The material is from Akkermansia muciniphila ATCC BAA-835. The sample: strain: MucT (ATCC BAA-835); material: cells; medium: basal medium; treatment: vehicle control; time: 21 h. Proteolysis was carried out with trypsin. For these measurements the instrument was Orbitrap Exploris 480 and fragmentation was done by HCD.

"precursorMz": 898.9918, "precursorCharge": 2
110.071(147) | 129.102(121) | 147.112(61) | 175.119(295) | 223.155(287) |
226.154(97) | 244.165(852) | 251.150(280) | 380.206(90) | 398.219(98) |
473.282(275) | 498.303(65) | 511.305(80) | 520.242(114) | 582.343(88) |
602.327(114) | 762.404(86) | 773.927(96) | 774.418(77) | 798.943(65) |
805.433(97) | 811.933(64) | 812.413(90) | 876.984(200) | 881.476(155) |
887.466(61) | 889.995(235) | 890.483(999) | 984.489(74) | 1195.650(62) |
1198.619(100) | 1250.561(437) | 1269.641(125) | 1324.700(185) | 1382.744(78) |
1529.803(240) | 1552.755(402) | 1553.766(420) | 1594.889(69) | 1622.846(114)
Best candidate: HIFLATLNREEAQVR [very high, 99%]
Formula: C79H129N25O23 | Share of listed intensity explained: 56% | Bond coverage: 9 of 14 | Neutral mass: 1795.969 Da | Order not fixed by the main ion series: H1-I2, T6-N8, R9-E10, A12-Q13
Annotated peaks:
110.071(147) = imm(H) | 129.102(121) = n/a | 147.112(61) = n/a | 175.119(295) = y1 | 223.155(287) = a2 |
226.154(97) = n/a | 244.165(852) = n/a | 251.150(280) = b2 | 380.206(90) = b3-H2O | 398.219(98) = b3 |
473.282(275) = y4 | 498.303(65) = n/a | 511.305(80) = b4 | 520.242(114) = n/a | 582.343(88) = b5 |
602.327(114) = y5 | 762.404(86) = b13++ | 773.927(96) = y13++ | 774.418(77) = n/a | 798.943(65) = n/a |
805.433(97) = n/a | 811.933(64) = b14++ | 812.413(90) = n/a | 876.984(200) = n/a | 881.476(155) = n/a |
887.466(61) = y7 | 889.995(235) = parent-H2O++ | 890.483(999) = parent-NH3++ | 984.489(74) = y8-NH3 | 1195.650(62) = b10 |
1198.619(100) = y10-NH3 | 1250.561(437) = n/a | 1269.641(125) = y11-NH3 | 1324.700(185) = b11 | 1382.744(78) = y12-NH3 |
1529.803(240) = y13-NH3 | 1552.755(402) = n/a | 1553.766(420) = n/a | 1594.889(69) = n/a | 1622.846(114) = b14